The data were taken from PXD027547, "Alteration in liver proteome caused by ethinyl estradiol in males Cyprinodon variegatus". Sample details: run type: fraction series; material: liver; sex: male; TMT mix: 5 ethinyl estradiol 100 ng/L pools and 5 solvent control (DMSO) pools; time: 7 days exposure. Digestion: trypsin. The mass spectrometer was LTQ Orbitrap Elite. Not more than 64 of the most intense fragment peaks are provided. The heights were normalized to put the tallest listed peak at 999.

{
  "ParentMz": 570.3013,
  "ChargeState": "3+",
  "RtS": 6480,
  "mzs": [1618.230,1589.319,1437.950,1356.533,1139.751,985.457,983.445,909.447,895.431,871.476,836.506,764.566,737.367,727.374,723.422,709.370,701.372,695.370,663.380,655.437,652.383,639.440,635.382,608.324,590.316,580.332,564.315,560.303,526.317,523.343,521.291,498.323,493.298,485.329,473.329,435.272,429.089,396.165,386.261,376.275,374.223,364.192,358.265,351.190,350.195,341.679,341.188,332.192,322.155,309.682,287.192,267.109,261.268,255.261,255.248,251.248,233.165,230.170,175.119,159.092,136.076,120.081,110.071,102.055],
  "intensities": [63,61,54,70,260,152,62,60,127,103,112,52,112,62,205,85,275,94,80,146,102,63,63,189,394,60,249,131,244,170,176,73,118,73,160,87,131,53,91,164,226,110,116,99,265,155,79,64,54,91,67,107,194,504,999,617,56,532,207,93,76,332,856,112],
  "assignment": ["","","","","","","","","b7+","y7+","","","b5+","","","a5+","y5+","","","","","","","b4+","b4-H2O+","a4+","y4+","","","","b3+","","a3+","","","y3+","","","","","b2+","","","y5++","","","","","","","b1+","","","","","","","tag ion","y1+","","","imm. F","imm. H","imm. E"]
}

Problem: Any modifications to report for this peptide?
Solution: Yes. To report: a TMT 6/10/11-plex tag on the N-terminus.

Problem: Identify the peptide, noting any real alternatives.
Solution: [TMT6plex]-GSFSETGIHEFLR
Posterior probability: 0.99
Another precursor seems to contribute: [TMT6plex]-M[Oxidation]VNHFIAEFK[TMT6plex]/3 at m/z 570.65, with 376.275: y1+, 523.343: y2+, 652.383: y3+, 723.422: y4+, 727.374: b4+, 836.506: y5+